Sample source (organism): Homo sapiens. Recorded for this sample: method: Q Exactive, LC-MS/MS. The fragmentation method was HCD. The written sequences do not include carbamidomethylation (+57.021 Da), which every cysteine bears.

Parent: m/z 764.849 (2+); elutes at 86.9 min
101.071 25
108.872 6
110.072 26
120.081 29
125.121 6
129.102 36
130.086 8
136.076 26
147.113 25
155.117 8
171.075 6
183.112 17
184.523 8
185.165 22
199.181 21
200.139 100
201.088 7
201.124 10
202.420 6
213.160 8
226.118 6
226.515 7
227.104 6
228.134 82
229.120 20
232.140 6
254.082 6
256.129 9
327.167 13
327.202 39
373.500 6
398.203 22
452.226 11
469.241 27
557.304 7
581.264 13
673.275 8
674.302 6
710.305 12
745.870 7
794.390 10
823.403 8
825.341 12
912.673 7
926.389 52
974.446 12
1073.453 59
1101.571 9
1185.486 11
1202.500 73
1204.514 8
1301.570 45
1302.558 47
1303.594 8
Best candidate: NLVEFTDEEGYGR (prob. 0.99)
PTMs: none | Calculated monoisotopic mass: 1527.6842 Da | Source protein: Splicing factor 3A subunit 3 (SF3A3, Q12874) | Protein positions: 126-138 | Taxon: Homo sapiens | Precursor neutral mass: 1527.683 Da
Ions assigned:
a2	200.139
b2	228.134
y10	1202.500
y9	1073.453
y8	926.389
y11	1301.570
b3	327.202
Imm-F	120.081
Imm-Y	136.076
internal LV-CO	185.165
internal VE	229.120
y5	581.264
y6	710.305
y7	825.341
y10-NH3	1185.486
y4	452.226
internal VE-CO	201.124
internal LV	213.160
y2	232.140